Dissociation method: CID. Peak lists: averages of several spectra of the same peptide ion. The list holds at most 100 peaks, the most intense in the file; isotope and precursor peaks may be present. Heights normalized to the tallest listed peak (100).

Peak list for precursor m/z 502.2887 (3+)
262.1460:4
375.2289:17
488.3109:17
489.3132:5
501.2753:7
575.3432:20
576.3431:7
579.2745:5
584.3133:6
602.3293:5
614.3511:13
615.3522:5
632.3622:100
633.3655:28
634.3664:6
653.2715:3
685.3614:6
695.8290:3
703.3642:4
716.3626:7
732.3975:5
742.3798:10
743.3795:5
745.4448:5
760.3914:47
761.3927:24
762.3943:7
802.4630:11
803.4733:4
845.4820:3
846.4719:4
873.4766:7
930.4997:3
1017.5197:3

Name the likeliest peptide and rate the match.
KVC[+57.0215]LTTGIGSLLSR
Chance of being right: 0.99

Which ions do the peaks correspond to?
- y2+ +SR, 262.1460
- y3+ +L, 375.2289
- y4+ +L, 488.3109
- y5+ +S, 575.3432
- y6+ +G, 632.3622
- y7+ +I, 745.4448
- y8+ +G, 802.4630
- b5+, 602.3293
- b6+ +T, 703.3642
- b7+ +G, 760.3914
- b8+ +I, 873.4766
- b9+ +G, 930.4997
- b10+ +S, 1017.5197
- y6-H2O+, 614.3511
- b5-H2O+, 584.3133
- b6-H2O+, 685.3614
- b7-H2O+, 742.3798
- a7+, 732.3975
- a8+, 845.4820
- y4+ M+1, 489.3132
- y5+ M+1, 576.3431
- y6-H2O+ M+1, 615.3522
- y6+ M+1, 633.3655
- y6+ M+2, 634.3664
- b7-H2O+ M+1, 743.3795
- b7+ M+1, 761.3927
- b7+ M+2, 762.3943
- y8+ M+1, 803.4733

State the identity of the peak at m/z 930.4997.
m/z 930.4997 corresponds to b9+, i.e. the first 9 residues (KVCLTTGIG), charge 1+.